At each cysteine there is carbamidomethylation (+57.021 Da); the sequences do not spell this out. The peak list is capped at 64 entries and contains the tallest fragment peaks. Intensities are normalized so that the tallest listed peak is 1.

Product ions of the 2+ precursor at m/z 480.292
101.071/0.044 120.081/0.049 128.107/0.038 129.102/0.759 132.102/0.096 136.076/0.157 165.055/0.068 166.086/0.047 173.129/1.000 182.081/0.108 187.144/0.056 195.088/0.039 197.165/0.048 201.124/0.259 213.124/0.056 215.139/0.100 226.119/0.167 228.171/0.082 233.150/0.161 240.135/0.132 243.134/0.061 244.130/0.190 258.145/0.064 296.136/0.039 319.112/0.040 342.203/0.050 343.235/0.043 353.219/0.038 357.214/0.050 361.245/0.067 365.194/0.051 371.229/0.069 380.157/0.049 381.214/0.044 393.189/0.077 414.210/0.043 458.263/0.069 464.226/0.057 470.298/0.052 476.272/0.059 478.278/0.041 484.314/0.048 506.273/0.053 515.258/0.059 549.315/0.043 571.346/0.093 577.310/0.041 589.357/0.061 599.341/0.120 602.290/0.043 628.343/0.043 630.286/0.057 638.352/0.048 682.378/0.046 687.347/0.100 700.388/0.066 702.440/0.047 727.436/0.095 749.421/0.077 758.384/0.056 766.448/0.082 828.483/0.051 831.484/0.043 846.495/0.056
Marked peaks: {"y1": 132.102, "y2-H2O": 215.139, "y2": 233.150, "b2-H2O": 240.135, "b2": 258.145, "int LLD": 342.203, "a3": 343.235, "b3-H2O": 353.219, "int LDK": 357.214, "y3": 361.245, "b3": 371.229, "y4-H2O": 458.263, "int LLDK": 470.298, "y4": 476.272, "b4": 484.314, "y5-H2O": 571.346, "y5": 589.357, "b5": 599.341, "y6": 702.440, "b6": 727.436, "b7": 828.483, "y7": 831.484}
Best match: KELLDKTL, probability 99%
Modified residues: none | Monoisotopic mass: 958.5699 Da | Matched intensity: 26% | Cleavages seen: 7 of 7 | Protein: Regulator of microtubule dynamics protein 1 (rmd-3, Q17510)

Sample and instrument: Source species: Caenorhabditis elegans. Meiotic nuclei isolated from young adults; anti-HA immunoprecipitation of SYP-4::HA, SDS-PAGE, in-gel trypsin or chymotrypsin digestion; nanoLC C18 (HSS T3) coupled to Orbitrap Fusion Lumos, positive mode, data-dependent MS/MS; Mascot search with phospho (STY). The sample: strain: syp-4::ha(ie29); gfp::cosa-1(meIs8); genotype: HA-tagged SYP-4, GFP-tagged COSA-1; material: meiotic nuclei from germline; time: young adult (48 hours after L1); medium: peptone-enriched nematode growth medium with E. coli OP50; treatment: bait: anti-HA antibody (SYP-4::HA); extract: anti-HA immunoprecipitation, in-gel digestion. Protease used: chymotrypsin.